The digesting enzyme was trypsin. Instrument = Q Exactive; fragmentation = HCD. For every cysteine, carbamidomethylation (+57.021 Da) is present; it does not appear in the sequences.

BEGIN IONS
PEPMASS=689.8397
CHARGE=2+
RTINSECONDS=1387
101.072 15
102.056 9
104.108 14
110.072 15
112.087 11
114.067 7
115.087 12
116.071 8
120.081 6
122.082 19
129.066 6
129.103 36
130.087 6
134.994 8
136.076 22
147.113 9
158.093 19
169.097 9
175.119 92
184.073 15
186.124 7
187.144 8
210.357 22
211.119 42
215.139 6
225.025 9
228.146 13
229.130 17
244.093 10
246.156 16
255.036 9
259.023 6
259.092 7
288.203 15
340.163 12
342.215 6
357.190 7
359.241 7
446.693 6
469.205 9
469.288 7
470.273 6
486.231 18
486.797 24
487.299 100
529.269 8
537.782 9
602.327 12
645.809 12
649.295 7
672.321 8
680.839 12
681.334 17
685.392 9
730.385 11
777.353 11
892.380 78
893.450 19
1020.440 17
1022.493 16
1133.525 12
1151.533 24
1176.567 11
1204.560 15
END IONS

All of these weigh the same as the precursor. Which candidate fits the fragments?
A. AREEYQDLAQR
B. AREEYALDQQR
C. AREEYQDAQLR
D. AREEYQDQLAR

D: AREEYQDQLAR. b and y ion matches: 15 for A, 10 for B, 16 for C and 19 for D.

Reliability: 99%
Matched peaks: y4 (487.299) | y1 (175.119) | b7 (892.380) | b2-NH3 (211.119) | y9 (1151.533) | immonium Y (136.076) | y1-NH3 (158.093) | y7 (893.450) | b4 (486.231) | b8 (1020.440) | y2-NH3 (229.130) | precursor-H2O++ iso1 (681.334) | y2 (246.156) | y8 (1022.493) | b10 (1204.560) | immonium Q (101.072) | b2 (228.146) | y10-NH3++ (645.809) | b3-NH3 (340.163) | b9 (1133.525) | y5 (602.327) | precursor-H2O++ (680.839) | y6 (730.385) | b6 (777.353) | a10 (1176.567) | immonium R-NH3 (112.087) | int QD (244.093) | b4-NH3 (469.205) | immonium E (102.056) | y4-H2O (469.288) | y3 (359.241) | b3 (357.190) | b5 (649.295) | int EE (259.092) | b7++ (446.693) | y3-NH3 (342.215) | y4-NH3 (470.273)